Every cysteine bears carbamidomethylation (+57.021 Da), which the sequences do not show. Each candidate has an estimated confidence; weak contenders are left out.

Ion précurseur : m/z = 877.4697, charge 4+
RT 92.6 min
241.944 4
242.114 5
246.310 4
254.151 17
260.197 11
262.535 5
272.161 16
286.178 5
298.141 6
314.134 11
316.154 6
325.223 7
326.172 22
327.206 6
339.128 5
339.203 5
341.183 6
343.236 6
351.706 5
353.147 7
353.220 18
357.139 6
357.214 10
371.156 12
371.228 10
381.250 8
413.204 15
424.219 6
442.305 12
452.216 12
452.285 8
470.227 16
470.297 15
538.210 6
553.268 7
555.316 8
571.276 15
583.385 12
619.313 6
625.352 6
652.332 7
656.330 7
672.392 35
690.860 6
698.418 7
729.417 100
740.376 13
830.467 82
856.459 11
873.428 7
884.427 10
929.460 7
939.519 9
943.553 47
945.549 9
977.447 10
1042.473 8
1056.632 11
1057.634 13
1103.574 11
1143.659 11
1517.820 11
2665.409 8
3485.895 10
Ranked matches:
1) LASVVIDGTTYTSGPIDSIVDTGTSLLTGPTDVIK - 90%
Theoretical neutral mass: 3505.8291 Da; Explained intensity: 66%; Bond coverage: 13 of 34; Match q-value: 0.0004; Order not fixed by the main ion series: L1-S3, G8-V20, D21-T24, P30-V33, I34-K35
Fragment assignments: 260.197 is y2; 672.392 is y6; 729.417 is y7; 830.467 is y8; 943.553 is y9; 1056.632 is y10; 1143.659 is y11; 1517.820 is y15; 272.161 is b3; 371.228 is b4; 470.297 is b5; 583.385 is b6; 698.418 is b7; 254.151 is b3-H2O; 353.220 is b4-H2O; 452.285 is b5-H2O; 939.519 is b10-H2O; 343.236 is a4; 442.305 is a5; 242.114 is SGP internal; 286.178 is SVV internal; 298.141 is IDS-H2O internal; 314.134 is PTD internal; 316.154 is IDS internal; 326.172 is PID internal; 357.214 is ASVV internal; 371.156 is GPTD internal; 413.204 is PIDS internal; 1057.634 is y10 13C

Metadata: The digestion used trypsin. The peptide ions were fragmented by HCD.